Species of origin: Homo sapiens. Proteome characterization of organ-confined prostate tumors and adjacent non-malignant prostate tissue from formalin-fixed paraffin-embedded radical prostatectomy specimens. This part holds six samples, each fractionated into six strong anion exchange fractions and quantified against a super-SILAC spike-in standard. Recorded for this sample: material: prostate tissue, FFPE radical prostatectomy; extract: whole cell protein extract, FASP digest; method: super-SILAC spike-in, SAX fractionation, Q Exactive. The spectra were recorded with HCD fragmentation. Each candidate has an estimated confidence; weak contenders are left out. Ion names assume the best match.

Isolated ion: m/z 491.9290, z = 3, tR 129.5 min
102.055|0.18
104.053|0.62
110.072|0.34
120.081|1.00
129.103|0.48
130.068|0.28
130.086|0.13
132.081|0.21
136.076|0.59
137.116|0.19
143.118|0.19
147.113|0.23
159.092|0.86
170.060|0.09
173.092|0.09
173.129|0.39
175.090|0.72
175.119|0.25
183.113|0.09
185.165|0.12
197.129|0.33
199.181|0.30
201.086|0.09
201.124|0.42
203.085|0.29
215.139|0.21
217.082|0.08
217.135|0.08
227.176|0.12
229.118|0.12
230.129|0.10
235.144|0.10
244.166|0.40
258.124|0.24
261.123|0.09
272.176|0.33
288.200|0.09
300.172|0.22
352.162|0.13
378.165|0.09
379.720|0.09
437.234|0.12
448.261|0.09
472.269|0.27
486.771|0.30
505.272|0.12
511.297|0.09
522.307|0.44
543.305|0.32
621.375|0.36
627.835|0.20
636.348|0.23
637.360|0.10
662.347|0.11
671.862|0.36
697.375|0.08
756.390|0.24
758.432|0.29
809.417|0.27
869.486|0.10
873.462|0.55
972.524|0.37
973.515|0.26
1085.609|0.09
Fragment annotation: 159.092 imm W, 175.090 a2, 104.053 imm M, 136.076 imm Y, 873.462 y7, 522.307 y4, 972.524 y8, 671.862 y11^2, 621.375 y5, 110.072 imm H, 272.176 WL-CO internal, 543.305 y9^2, 486.771 y8^2, 203.085 b2, 758.432 y6, 175.119 y1, 258.124 AW internal, 636.348 y10^2, 300.172 WL internal, 627.835 y10-NH3^2, 352.162 VDH internal, 505.272 y4-NH3, 437.234 y7^2, 230.129 AW-CO internal, 379.720 y6^2, 288.200 y2, 1085.609 y9
Best hit: MAWLVDHVYAIR
Estimated confidence: near certain, 99%
Alternative assignments: none found
Modified residues: none
Monoisotopic mass: 1472.7598 Da
Error: +3.6 ppm
Intensity explained: 53%
Precursor neutral mass: 1472.765 Da
Order taken from the database: Y9-A10